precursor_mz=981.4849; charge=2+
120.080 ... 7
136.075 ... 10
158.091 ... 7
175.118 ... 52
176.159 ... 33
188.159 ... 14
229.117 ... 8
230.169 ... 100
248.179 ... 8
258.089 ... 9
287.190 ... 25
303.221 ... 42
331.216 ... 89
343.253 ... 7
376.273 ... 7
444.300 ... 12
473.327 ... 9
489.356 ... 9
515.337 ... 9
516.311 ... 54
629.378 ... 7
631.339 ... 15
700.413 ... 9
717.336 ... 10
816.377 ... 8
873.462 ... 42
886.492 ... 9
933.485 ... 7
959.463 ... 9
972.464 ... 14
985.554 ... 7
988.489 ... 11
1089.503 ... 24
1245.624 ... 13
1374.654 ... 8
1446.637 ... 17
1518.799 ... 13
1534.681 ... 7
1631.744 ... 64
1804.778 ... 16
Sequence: [TMT6plex]-TPC[Carbamidomethyl]EGSLDLEDLVER - 0.99
Theoretical neutral mass: 1960.9615 Da
Share of listed intensity explained: 68%
Backbone bonds with an ion: 8 of 14
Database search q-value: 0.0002
Protein: AAA+ ATPase domain-containing protein (NEMVEDRAFT_v1g112047, A7SBC8)
Organism: Nematostella vectensis
Observed mass: 1960.955 Da
Order not shown by the fragments: P2-C3, G5-L7, L9-E10, L12-E14
Explained peaks: [(230.169, "tag ion"), (331.216, "b1"), (1631.744, "y14"), (516.311, "y4"), (175.118, "y1"), (303.221, "a1"), (873.462, "y7"), (1089.503, "b8"), (631.339, "y5"), (1245.624, "y11"), (988.489, "y8"), (717.336, "b4"), (258.089, "int(PC[Carbamidomethyl])"), (1374.654, "y12"), (816.377, "y14^2"), (229.117, "int(LD)"), (158.091, "y1-NH3")]

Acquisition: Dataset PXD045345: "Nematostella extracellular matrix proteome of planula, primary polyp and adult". This one is from Nematostella vectensis. Recorded for this sample: material: decellularized mesoglea (extracellular matrix). The protease here was trypsin. These spectra were measured on Q Exactive.